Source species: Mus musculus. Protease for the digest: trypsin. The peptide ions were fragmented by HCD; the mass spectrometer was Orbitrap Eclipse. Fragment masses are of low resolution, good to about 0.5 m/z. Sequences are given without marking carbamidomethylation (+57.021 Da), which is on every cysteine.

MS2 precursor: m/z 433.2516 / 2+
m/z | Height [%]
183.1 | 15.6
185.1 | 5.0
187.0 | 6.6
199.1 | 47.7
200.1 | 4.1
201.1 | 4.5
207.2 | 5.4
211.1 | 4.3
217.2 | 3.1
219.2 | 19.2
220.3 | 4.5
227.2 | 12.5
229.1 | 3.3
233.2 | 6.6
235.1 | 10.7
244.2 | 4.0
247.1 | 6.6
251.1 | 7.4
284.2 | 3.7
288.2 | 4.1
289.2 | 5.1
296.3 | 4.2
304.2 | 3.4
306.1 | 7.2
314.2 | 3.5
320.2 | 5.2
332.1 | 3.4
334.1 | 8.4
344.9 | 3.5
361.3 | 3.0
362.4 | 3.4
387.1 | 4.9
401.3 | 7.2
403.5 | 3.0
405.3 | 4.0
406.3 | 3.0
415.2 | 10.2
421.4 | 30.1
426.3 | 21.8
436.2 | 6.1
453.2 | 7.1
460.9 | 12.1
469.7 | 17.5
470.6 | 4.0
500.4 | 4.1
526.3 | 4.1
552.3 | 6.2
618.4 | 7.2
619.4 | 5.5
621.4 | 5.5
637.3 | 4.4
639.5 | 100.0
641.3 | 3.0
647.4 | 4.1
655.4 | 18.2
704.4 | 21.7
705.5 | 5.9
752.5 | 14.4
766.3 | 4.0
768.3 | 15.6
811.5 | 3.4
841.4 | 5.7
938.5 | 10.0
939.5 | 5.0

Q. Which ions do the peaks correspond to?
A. a2+ = 199.1; b2+ = 227.2; y2-H2O+ = 288.2; y2-NH3+ = 289.2; b3-H2O+ = 296.3; y2+ = 306.1; b3+ = 314.2; y3-NH3+ = 436.2; y3+ = 453.2; y4+ = 552.3; y5-H2O+ = 621.4; y5+ = 639.5; y6+ = 752.5

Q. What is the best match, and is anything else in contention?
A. LISVFMR (98%)